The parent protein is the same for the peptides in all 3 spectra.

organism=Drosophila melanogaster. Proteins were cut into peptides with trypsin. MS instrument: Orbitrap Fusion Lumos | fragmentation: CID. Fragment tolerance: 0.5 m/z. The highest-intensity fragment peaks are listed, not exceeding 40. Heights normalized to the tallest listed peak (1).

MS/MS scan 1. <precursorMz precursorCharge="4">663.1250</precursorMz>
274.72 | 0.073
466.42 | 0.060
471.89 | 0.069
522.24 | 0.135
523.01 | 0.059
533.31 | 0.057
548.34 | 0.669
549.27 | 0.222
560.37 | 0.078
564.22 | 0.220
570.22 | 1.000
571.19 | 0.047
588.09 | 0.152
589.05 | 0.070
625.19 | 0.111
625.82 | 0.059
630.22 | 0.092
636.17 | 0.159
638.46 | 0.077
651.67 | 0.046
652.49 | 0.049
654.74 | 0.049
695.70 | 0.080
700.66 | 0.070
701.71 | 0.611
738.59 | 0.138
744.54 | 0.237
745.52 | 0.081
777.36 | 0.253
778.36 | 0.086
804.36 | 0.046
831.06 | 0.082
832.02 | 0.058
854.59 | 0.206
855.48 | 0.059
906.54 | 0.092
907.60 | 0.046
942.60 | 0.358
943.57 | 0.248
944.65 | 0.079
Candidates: {"[TMTpro]-LDEDEHMTK[TMTpro]PTPVPK[TMTpro]": 0.99}
Fragment ions: y2++ = 274.72, y6++ = 471.89, b6++ = 522.24, b2 = 533.31, y2 = 548.34, y2 isotope = 549.27, b9+++ = 570.22, b7++ = 588.09, y11+++ = 625.19, b11+++ = 636.17, b8++ = 638.46, b13+++ = 701.71, y8++ = 738.59, y4 = 744.54, y4 isotope = 745.52, b4 = 777.36, b4 isotope = 778.36, b9++ = 854.59, b5 = 906.54, b5 isotope = 907.60, y6 = 942.60, y6 isotope = 943.57

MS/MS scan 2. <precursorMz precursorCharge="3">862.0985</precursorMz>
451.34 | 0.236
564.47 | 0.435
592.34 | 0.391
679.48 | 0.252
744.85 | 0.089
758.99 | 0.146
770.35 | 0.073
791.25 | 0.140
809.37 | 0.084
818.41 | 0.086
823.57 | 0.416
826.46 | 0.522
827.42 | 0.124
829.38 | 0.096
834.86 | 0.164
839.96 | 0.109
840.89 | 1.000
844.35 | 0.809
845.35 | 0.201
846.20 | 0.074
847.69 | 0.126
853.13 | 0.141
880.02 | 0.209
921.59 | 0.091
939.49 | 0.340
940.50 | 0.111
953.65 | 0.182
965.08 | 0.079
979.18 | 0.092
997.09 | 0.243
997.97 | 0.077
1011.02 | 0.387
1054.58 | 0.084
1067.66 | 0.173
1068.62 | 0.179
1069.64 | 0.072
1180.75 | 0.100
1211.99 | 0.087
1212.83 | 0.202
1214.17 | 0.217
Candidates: {"[TMTpro]-GDDGPVEEM[Oxidation]EHEIFDLK[TMTpro]": 0.99}
Fragment ions: y1 = 451.34, y2 = 564.47, b3 = 592.34, y3 = 679.48, b11++ = 758.99, b12++ = 823.57, y4 = 826.46, b13++ = 880.02, y5-H2O = 921.59, y5 = 939.49, y5 isotope = 940.50, b14++ = 953.65, y14++ = 997.09, b15++ = 1011.02, y15++ = 1054.58, b16++ = 1067.66, y6 = 1068.62, y6 isotope = 1069.64

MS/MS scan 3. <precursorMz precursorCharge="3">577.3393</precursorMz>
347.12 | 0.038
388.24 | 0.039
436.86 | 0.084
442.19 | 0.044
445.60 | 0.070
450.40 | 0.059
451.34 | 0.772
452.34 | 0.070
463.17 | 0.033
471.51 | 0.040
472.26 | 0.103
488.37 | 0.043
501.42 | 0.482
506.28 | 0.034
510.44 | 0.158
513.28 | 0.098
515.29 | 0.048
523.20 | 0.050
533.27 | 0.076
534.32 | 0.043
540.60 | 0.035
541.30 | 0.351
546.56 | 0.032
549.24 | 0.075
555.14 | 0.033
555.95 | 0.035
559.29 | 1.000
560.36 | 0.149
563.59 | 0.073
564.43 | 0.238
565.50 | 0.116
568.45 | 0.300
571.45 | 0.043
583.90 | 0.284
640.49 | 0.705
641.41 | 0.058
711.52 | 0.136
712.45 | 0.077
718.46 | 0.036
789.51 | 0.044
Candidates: {"[TMTpro]-NDLAATEFLK[TMTpro]": 0.99}
Fragment ions: b6-H2O++ = 436.86, y1 = 451.34, y1 isotope = 452.34, y5++ = 471.51, b7-H2O++ = 501.42, a2 = 506.28, b7++ = 510.44, y2 = 564.43, y2 isotope = 565.50, b8++ = 583.90, b9++ = 640.49, y3 = 711.52, y3 isotope = 712.45, b4 = 718.46, b5 = 789.51

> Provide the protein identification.
Putative rRNA methyltransferase (dSpb1, Q9VXK5).

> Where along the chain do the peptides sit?
NDLAATEFLK (253-262), GDDGPVEEMEHEIFDLK (396-412), LDEDEHMTKPTPVPK (671-685).

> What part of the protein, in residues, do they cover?
They account for 42 of the protein's 817 residues (5%).